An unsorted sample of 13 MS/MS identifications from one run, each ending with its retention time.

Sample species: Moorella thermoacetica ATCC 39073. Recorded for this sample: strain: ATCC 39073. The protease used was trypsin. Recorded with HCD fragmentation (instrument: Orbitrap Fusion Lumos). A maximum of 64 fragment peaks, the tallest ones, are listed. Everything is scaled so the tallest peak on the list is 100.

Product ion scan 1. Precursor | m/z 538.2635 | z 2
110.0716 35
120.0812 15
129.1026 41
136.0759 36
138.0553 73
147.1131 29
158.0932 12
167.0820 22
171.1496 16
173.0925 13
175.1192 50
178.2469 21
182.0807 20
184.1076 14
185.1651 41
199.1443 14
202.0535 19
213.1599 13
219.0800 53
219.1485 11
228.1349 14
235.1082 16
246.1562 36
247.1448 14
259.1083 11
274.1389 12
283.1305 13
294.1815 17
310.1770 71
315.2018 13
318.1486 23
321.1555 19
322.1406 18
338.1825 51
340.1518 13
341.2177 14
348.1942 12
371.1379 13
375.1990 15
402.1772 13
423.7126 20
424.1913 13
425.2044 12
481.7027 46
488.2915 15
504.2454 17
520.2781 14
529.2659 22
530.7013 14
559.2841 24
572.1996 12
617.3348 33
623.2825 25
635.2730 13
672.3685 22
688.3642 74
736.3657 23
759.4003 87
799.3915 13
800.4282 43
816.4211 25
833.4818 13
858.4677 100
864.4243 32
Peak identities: 158.09 (y1-NH3+); 175.12 (y1+); 246.16 (y2+); 371.14 (b3-NH3+); 375.20 (y3+); 688.36 (y6+); 799.39 (y7-NH3+); 816.42 (y7+)
Best match: QMQAELEAR
Reliability: 99%
Alternatives: nothing close
Looks chimeric with: IVQIAM[Oxidation]ETR, 2+, precursor 538.79. Ions: 213.16 (b2+); 341.22 (b3+); 623.28 (y5+); 736.37 (y6+); 864.42 (y7+)
RT (min): 23.4

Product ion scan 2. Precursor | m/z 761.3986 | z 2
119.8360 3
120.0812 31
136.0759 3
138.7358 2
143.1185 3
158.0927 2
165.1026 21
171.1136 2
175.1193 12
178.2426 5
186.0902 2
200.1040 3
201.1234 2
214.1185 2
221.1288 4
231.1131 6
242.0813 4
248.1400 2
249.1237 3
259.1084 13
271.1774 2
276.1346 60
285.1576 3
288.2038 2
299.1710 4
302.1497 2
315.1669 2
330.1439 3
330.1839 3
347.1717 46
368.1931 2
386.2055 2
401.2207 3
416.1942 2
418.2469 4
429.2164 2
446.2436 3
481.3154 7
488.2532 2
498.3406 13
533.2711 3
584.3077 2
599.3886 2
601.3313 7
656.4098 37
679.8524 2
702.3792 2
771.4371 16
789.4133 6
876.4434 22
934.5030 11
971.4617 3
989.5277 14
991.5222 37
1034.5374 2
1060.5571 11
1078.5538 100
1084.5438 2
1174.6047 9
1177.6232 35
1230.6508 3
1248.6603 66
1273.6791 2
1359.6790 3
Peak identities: 120.08 (imm(F)); 158.09 (y1-NH3+); 175.12 (y1+); 221.13 (a2+); 231.11 (b2-H2O+); 249.12 (b2+); 285.16 (internal VNA); 299.17 (internal NAL); 315.17 (internal TVN); 330.18 (b3-H2O+); 386.21 (y7-H2O++); 533.27 (b5+); 584.31 (y5-NH3+); 601.33 (y5+); 702.38 (y6+); 789.41 (y7+); 876.44 (y8+); 989.53 (y9+); 1060.56 (y10+); 1174.60 (y11+); 1273.68 (y12+)
Best match: FTVNALSSTPLTDR
Reliability: 99%
Alternatives: nothing close
Looks chimeric with: FQAVSGYDGTPLLR, 2+, precursor 762.40. Ions: 276.13 (b2+); 288.20 (y2+); 347.17 (b3+); 446.24 (b4+); 498.34 (y4+); 599.39 (y5+); 656.41 (y6+); 771.44 (y7+); 934.50 (y8+); 991.52 (y9+); 1078.55 (y10+); 1177.62 (y11+); 1248.66 (y12+)
RT (min): 71.4

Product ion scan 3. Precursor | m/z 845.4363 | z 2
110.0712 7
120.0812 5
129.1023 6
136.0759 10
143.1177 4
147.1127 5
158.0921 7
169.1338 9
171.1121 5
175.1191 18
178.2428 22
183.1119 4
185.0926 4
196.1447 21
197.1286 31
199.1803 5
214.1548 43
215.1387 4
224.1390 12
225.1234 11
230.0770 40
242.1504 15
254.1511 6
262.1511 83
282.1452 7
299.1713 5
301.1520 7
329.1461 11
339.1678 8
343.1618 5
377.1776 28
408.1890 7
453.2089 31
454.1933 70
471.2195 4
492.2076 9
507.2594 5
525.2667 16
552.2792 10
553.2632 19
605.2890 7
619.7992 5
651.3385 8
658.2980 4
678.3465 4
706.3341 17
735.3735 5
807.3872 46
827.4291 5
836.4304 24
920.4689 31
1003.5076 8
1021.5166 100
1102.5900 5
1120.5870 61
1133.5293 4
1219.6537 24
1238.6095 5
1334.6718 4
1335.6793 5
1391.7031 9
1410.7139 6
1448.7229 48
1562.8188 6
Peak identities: 143.12 (internal LG-CO); 158.09 (y1-NH3+); 171.11 (internal LG); 175.12 (y1+); 197.13 (internal TL-H2O); 214.15 (a2+); 215.14 (internal TL); 224.14 (b2-H2O+); 225.12 (b2-NH3+); 230.08 (internal GGD); 242.15 (b2+); 262.15 (y2+); 282.15 (b3-NH3+); 299.17 (b3+); 329.15 (internal GGDV); 339.17 (b4-NH3+); 343.16 (internal LGGD); 377.18 (y3+); 453.21 (b5-H2O+); 454.19 (b5-NH3+); 471.22 (b5+); 492.21 (y4+); 552.28 (b6-H2O+); 553.26 (b6-NH3+); 605.29 (y5+); 706.33 (y6+); 807.39 (y7+); 836.43 (precursor-H2O++); 920.47 (y8+); 1003.51 (y9-H2O+); 1021.52 (y9+); 1120.59 (y10+); 1219.65 (y11+); 1334.67 (y12+); 1335.68 (y12+ iso1); 1391.70 (y13+); 1410.71 (b14-H2O+); 1448.72 (y14+)
Best match: QLGGDVVTLTTIDDSR
Reliability: 99%
Alternatives: nothing close
RT (min): 75.6

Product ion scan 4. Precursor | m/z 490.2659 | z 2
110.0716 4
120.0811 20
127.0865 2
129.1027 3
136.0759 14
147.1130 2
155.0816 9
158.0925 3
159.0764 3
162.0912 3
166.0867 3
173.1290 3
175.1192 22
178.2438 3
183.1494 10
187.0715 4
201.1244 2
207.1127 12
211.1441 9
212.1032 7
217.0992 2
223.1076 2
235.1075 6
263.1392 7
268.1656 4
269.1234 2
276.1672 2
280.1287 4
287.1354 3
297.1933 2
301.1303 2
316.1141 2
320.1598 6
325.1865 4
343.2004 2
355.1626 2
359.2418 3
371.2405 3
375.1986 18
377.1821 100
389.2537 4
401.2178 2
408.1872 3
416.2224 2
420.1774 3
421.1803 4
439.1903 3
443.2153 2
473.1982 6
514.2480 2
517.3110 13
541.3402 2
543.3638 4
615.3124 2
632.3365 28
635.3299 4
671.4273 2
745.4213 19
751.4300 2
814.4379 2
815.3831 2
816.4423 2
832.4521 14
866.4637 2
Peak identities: 120.08 (imm(F)); 158.09 (y1-NH3+); 175.12 (y1+); 207.11 (a2+); 217.10 (b2-H2O+); 235.11 (b2+); 276.17 (y2+); 325.19 (internal QIT-H2O); 343.20 (internal QIT); 371.24 (y3-H2O+); 389.25 (y3+); 517.31 (y4+); 615.31 (y5-NH3+); 632.34 (y5+); 745.42 (y6+); 814.44 (y7-H2O+); 832.45 (y7+)
Best match: FSLDQITR
Reliability: 99%
Alternatives: nothing close
RT (min): 51.7

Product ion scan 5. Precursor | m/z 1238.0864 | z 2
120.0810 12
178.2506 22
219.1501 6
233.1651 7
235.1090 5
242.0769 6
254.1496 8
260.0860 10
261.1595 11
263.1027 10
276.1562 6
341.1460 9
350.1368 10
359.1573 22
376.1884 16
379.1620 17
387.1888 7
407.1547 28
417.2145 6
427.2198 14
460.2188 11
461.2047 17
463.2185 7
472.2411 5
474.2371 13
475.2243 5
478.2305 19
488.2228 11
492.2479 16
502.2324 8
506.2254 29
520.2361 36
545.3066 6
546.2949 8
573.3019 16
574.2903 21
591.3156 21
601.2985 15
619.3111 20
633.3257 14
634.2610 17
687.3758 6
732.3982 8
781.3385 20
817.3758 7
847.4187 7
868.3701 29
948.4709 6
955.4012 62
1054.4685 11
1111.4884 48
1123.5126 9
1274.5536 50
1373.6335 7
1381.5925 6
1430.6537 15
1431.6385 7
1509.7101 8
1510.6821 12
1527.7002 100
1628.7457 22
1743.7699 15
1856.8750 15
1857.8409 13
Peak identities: 120.08 (imm(F)); 233.17 (internal FI-CO); 235.11 (internal SF); 242.08 (internal GSD-H2O); 254.15 (internal PGV); 260.09 (internal GSD); 261.16 (internal FI); 263.10 (internal DF); 276.16 (y2+); 341.15 (b4-H2O+); 350.14 (internal SDF); 359.16 (b4+); 376.19 (internal DFI); 387.19 (y3-H2O+); 407.15 (internal GSDF); 417.21 (internal PGVY); 427.22 (internal LDTP); 463.22 (internal SDFI); 474.24 (internal PGVYG); 478.23 (a5+); 506.23 (b5+); 573.30 (internal PGVYGV); 591.32 (a6+); 601.30 (b6-H2O+); 619.31 (b6+); 634.26 (y5+); 732.40 (b7+); 781.34 (y6+); 847.42 (b8+); 868.37 (y7+); 948.47 (b9+); 955.40 (y8+); 1054.47 (y9+); 1111.49 (y10+); 1274.55 (y11+); 1373.63 (y12+); 1430.65 (y13+); 1510.68 (y14-NH3+); 1527.70 (y14+); 1628.75 (y15+); 1743.77 (y16+); 1856.88 (y17+)
Best match: VGSDFILDTPGVYGVSSFNDEEK
Reliability: 99%
Alternatives: nothing close
RT (min): 101.7

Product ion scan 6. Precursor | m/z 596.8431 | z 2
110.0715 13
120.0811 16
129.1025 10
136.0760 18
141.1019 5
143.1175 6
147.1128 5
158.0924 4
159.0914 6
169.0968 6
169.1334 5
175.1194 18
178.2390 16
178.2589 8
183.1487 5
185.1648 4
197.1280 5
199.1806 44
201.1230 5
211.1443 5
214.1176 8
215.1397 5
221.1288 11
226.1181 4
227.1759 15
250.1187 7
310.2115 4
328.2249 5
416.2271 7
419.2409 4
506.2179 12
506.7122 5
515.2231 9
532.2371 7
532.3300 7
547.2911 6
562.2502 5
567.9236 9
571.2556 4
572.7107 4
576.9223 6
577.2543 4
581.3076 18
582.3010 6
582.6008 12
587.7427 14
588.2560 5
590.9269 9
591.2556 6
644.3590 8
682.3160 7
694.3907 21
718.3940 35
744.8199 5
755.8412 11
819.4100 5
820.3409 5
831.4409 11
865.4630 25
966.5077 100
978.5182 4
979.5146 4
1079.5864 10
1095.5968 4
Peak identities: 120.08 (imm(F)); 158.09 (y1-NH3+); 175.12 (y1+); 197.13 (internal IT-H2O); 199.18 (a2+); 215.14 (internal IT); 227.18 (b2+); 310.21 (b3-H2O+); 328.22 (b3+); 419.24 (y3+); 532.33 (y4+); 718.39 (y6+); 865.46 (y7+); 966.51 (y8+); 1079.59 (y9+)
Best match: IITFGEIMLR
Reliability: 99%
Alternatives: nothing close
RT (min): 97.6

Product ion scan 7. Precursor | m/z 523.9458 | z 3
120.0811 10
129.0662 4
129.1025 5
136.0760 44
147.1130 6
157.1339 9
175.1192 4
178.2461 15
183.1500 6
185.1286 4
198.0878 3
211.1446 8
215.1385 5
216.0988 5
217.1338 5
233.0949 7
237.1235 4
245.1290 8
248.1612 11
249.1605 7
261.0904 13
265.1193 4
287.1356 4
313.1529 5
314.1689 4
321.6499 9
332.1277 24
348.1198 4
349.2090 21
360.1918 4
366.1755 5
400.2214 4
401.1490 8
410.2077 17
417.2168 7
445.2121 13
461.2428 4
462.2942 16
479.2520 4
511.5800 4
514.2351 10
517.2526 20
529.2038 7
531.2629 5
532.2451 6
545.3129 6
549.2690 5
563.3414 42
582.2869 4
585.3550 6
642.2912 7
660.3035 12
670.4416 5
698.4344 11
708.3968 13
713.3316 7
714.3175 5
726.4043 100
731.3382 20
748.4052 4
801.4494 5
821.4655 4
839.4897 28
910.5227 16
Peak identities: 129.10 (y1-H2O+); 136.08 (imm(Y)); 147.11 (y1+); 157.13 (internal AL-CO); 185.13 (internal AL); 198.09 (internal SQ-H2O); 215.14 (internal TL); 216.10 (internal SQ); 233.09 (a2+); 237.12 (internal YT-CO); 248.16 (y2+); 261.09 (b2+); 265.12 (internal YT); 287.14 (internal SQA); 314.17 (internal EAL); 332.13 (b3+); 349.21 (y3+); 400.22 (internal ALSQ); 417.22 (a4+); 445.21 (b4+); 462.29 (y4+); 479.25 (internal YTLT); 514.24 (b5-H2O+); 532.25 (b5+); 563.34 (y5+); 642.29 (b6-H2O+); 660.30 (b6+); 708.40 (y6-H2O+); 713.33 (b7-H2O+); 714.32 (b7-NH3+); 726.40 (y6+); 731.34 (b7+); 839.49 (y7+); 910.52 (y8+)
Best match: MEALSQALYTLTTK
Reliability: 99%
Alternatives: nothing close
RT (min): 97.6

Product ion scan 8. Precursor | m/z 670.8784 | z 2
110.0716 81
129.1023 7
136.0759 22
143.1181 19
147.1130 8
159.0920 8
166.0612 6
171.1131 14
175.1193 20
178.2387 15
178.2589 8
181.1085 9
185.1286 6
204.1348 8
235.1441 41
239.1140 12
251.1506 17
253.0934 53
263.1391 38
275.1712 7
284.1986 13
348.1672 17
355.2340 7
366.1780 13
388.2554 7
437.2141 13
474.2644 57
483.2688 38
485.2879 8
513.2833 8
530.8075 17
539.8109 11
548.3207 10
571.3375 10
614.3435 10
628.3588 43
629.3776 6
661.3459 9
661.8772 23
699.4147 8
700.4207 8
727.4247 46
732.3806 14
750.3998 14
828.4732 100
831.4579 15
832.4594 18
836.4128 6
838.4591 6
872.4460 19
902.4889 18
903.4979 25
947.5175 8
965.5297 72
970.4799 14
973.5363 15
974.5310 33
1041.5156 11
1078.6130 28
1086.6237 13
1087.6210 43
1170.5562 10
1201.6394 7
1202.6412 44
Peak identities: 110.07 (imm(H)); 136.08 (imm(Y)); 159.09 (imm(W)); 175.12 (y1+); 235.14 (a2+); 239.11 (internal HT); 251.15 (internal IH); 263.14 (b2+); 474.26 (y8-H2O++); 483.27 (y8++); 485.29 (a4+); 513.28 (b4+); 530.81 (y9-H2O++); 539.81 (y9++); 571.34 (y4+); 628.36 (y5+); 661.88 (precursor-H2O++); 727.42 (y6+); 828.47 (y7+); 947.52 (y8-H2O+); 965.53 (y8+); 1078.61 (y9+)
Best match: YVIHTVGPIWR
Reliability: 99%
Alternatives: nothing close
RT (min): 59.9

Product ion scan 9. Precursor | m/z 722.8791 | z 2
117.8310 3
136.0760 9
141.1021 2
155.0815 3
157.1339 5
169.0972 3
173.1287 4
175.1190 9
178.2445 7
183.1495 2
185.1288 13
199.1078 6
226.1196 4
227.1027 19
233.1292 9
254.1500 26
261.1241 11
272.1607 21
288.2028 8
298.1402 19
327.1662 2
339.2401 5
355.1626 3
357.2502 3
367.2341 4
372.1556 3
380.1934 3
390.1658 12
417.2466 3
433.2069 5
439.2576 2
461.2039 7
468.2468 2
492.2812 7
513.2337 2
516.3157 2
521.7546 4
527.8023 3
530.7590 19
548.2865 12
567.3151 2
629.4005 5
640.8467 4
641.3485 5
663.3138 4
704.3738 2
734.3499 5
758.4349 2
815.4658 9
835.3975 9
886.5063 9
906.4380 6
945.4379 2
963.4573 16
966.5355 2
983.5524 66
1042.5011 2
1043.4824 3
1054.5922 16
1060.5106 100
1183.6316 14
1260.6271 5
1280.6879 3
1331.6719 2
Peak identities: 155.08 (internal PG); 157.13 (a2+); 175.12 (y1+); 185.13 (b2+); 226.12 (internal PGA); 254.15 (b3-H2O+); 272.16 (b3+); 327.17 (internal PGAT); 367.23 (b4-H2O+); 417.25 (y3+); 513.23 (internal PGATAD); 521.75 (y10-H2O++); 530.76 (y10++); 548.29 (y4+); 663.31 (y5+); 734.35 (y6+); 835.40 (y7+); 906.44 (y8+); 963.46 (y9+); 1042.50 (y10-H2O+); 1043.48 (y10-NH3+); 1060.51 (y10+); 1260.63 (y12+); 1331.67 (y13+)
Best match: IASLPGATADMLER
Reliability: 99%
Alternatives: nothing close
Looks chimeric with: YPEAPAGELVELR, 2+, precursor 722.38. Ions: 261.12 (b2+); 288.20 (y2+); 390.17 (b3+); 461.20 (b4+); 516.32 (y4+); 629.40 (y5+); 815.47 (y7+); 886.51 (y8+); 983.55 (y9+); 1054.59 (y10+); 1183.63 (y11+); 1280.69 (y12+)
RT (min): 70.6

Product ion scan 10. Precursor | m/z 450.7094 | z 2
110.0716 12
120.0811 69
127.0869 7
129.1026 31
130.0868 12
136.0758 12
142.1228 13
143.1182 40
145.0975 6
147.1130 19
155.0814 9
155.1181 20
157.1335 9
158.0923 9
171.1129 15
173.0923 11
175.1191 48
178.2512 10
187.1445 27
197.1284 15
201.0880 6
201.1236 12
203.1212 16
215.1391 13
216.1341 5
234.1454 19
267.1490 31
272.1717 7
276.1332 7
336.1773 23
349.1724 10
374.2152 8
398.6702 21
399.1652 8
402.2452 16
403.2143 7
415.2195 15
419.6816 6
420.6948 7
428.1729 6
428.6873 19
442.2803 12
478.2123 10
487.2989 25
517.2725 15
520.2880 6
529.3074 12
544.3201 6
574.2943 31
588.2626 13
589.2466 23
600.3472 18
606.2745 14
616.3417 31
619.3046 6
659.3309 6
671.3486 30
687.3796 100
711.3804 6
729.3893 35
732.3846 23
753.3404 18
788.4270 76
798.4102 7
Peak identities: 120.08 (imm(F)); 129.10 (y1-H2O+); 130.09 (y1-NH3+); 147.11 (y1+); 216.13 (y2-H2O+); 234.15 (y2+); 267.15 (a2+); 349.17 (y3+); 478.21 (y4+); 588.26 (y5-H2O+); 589.25 (y5-NH3+); 606.27 (y5+); 753.34 (y6+)
Best match: FFQEDSK
Reliability: 99%
Alternatives: nothing close
Looks chimeric with: AVEASPLGR, 2+, precursor 450.25. Ions: 171.11 (b2+); 175.12 (y1+); 442.28 (y4+); 529.31 (y5+); 600.35 (y6+); 729.39 (y7+)
RT (min): 21.7

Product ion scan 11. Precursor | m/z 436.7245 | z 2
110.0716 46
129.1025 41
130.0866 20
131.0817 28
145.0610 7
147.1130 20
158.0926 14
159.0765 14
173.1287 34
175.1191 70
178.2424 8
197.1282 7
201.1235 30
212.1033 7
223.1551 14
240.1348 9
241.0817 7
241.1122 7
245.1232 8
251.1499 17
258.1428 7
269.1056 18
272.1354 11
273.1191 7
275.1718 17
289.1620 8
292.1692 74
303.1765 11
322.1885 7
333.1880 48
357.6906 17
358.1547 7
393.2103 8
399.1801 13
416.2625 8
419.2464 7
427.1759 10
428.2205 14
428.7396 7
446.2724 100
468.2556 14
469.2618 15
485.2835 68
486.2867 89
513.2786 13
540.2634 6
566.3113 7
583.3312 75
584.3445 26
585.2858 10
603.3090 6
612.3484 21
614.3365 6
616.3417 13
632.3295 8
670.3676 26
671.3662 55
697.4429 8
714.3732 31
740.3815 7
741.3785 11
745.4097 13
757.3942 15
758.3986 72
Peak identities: 110.07 (imm(H)); 131.08 (a2+); 158.09 (y1-NH3+); 159.08 (b2+); 175.12 (y1+); 245.12 (y2-NH3+); 292.17 (y5++); 322.19 (internal HLA); 333.19 (y3+); 357.69 (y6++); 393.21 (y7++); 399.18 (a4+); 427.18 (b4+); 446.27 (y4+); 540.26 (b5+); 583.33 (y5+); 714.37 (y6+)
Best match: SAMHLASR
Reliability: 99%
Alternatives: nothing close
Looks chimeric with: LSGQPVNR, 2+, precursor 435.74. Ions: 201.12 (b2+); 258.14 (b3+); 289.16 (y2+); 485.28 (y4+); 670.37 (y6+); 757.39 (y7+)
RT (min): 11.6

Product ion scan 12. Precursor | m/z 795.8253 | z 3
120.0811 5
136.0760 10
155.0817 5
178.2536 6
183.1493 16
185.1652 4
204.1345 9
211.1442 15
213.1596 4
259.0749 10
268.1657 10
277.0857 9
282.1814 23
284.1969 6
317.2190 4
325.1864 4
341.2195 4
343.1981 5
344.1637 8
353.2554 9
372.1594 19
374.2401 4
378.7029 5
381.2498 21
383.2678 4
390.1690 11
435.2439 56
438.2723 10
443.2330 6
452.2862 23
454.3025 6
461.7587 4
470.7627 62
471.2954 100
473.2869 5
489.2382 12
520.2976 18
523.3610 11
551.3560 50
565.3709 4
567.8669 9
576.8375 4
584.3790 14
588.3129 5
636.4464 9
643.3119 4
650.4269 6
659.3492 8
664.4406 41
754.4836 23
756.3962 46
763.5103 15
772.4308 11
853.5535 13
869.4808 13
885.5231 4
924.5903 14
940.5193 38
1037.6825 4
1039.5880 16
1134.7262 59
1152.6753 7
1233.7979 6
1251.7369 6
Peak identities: 155.08 (internal PG); 183.15 (internal PL-CO); 185.17 (internal IV-CO); 204.13 (y2+); 211.14 (internal PL); 213.16 (internal IV); 259.07 (b2-H2O+); 268.17 (internal PGL); 277.09 (b2+); 282.18 (internal PLA); 284.20 (internal GLL); 317.22 (y3+); 325.19 (internal PGLG); 341.22 (internal LAVG); 372.16 (b3-H2O+); 374.24 (y4+); 381.25 (internal PGLL); 383.27 (internal AVLV); 390.17 (b3+); 438.27 (internal PLAVG); 452.29 (internal PGLLA); 471.30 (y5+); 489.24 (b4+); 551.36 (internal PGLLAV); 567.87 (y12++); 584.38 (y6+); 643.31 (b6+); 754.48 (y8+); 756.40 (b7+); 853.55 (y9+); 869.48 (b8+); 924.59 (y10+); 940.52 (b9+); 1037.68 (y11+); 1039.59 (b10+); 1134.73 (y12+); 1152.68 (b11+); 1233.80 (y13+); 1251.74 (b12+)
Best match: EM[Oxidation]IVPGLLAVLVPLAVGLIPGLGK
Reliability: 95%
Alternatives: nothing close
Looks chimeric with: EPDAFAALAYDTAYLLADAINR, 3+, precursor 795.40. Ions: 473.29 (y4+); 588.31 (y5+); 659.35 (y6+); 772.43 (y7+); 885.52 (y8+)
RT (min): 108.5

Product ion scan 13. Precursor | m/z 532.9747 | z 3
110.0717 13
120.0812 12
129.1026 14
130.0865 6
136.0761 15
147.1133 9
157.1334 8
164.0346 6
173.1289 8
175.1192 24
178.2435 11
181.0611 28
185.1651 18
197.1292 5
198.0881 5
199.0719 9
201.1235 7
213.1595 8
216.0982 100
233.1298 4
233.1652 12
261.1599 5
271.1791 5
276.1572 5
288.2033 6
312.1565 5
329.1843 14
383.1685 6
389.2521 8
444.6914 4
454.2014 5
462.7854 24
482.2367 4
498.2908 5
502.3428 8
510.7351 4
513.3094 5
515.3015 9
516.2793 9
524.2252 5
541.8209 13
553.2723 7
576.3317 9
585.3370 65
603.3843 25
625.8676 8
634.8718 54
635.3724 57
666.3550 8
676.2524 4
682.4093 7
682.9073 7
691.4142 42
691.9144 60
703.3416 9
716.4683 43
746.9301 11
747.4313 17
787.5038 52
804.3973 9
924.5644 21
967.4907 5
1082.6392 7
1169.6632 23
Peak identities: 110.07 (imm(H)); 175.12 (y1+); 185.17 (internal IV-CO); 198.09 (b2-H2O+); 199.07 (b2-NH3+); 213.16 (internal IV); 216.10 (b2+); 271.18 (y2-NH3+); 288.20 (y2+); 312.16 (b3-NH3+); 329.18 (b3+); 383.17 (internal SGTH); 389.25 (y3+); 462.79 (y8++); 513.31 (y9++); 541.82 (y10++); 576.33 (y11-H2O++); 585.34 (y11++); 603.38 (y5+); 625.87 (y12-H2O++); 634.87 (y12++); 635.37 (y12++ iso1); 682.41 (y13-H2O++); 682.91 (y13-H2O++ iso1); 691.41 (y13++); 691.91 (y13++ iso1); 716.47 (y6+); 746.93 (y14-NH3++); 747.43 (y14-NH3++ iso1); 787.50 (y7+); 924.56 (y8+); 1082.64 (y10+); 1169.66 (y11+)
Best match: SQIVSGTHALTLTLR
Reliability: 99%
Alternatives: nothing close
RT (min): 55.3